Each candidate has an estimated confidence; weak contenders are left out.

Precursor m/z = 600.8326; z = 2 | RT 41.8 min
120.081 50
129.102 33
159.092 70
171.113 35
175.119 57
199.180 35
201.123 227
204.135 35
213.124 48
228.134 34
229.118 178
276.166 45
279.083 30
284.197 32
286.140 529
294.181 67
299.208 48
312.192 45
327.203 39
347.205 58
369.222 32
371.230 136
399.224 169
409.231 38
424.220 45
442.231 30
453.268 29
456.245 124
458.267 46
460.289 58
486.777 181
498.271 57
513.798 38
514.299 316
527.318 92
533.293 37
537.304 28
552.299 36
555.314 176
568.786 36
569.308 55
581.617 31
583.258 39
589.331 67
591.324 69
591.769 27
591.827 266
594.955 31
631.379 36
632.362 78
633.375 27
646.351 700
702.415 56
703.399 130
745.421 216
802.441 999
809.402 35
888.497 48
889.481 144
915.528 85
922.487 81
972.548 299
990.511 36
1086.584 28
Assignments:
175.119 → y1
276.166 → y2
347.205 → y3
460.289 → y4
589.331 → y5
646.351 → y6
745.421 → y7
802.441 → y8
915.528 → y9
458.267 → y9^2
972.548 → y10
486.777 → y10^2
229.118 → b2
286.140 → b3
399.224 → b4
456.245 → b5
555.314 → b6
537.304 → b6-H2O
201.123 → a2
371.230 → a4
527.318 → a6
591.827 → precursor-H2O^2
171.113 → int. LG
228.134 → int. GLG
284.197 → int. LGL
327.203 → int. GLGV
Possible peptides:
* DLGLGVGELATR | confident
Modified residues: none; Elemental formula: C51H89N15O18; Matched intensity: 70%; Stretches of unproven order: D1-L2

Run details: Sample conditions: run type: standard. MS2 fragmentation method: HCD. Sample: chemically synthesised peptides.